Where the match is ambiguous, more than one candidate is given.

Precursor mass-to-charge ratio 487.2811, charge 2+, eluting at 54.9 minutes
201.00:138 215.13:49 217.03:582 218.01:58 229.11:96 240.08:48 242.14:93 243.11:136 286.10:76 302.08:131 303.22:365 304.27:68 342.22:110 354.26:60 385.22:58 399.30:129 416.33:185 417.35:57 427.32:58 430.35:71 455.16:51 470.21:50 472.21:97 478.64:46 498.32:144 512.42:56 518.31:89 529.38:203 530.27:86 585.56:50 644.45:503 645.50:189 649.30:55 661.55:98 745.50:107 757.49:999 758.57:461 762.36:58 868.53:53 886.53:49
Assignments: 303.22 -> y3; 416.33 -> y4; 529.38 -> y5; 644.45 -> y6; 757.49 -> y7; 886.53 -> y8; 217.03 -> b2; 229.11 -> y2-NH3; 286.10 -> y3-NH3; 399.30 -> y4-NH3; 512.42 -> y5-NH3; 868.53 -> y8-H2O; 427.32 -> b4-H2O; 302.08 -> a3; 417.35 -> y4 M+1; 530.27 -> y5 M+1; 645.50 -> y6 M+1; 758.57 -> y7 M+1
Leading candidate: SELDLIGVK (0.99)
Mods: none; Share of listed intensity explained: 71%; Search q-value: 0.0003; Order not shown by the fragments: G7-K9

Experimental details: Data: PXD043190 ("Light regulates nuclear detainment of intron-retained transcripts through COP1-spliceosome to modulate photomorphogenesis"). Organism: Arabidopsis thaliana. Sample details: genotype: DCS5 overexpression (YFP tag); treatment: immunoprecipitation bait DCS5 (YFP tag). The peptides come from proteins digested with trypsin. Instrument = Orbitrap Fusion; fragmentation = HCD. Fragment masses are of low resolution, good to about 0.5 m/z.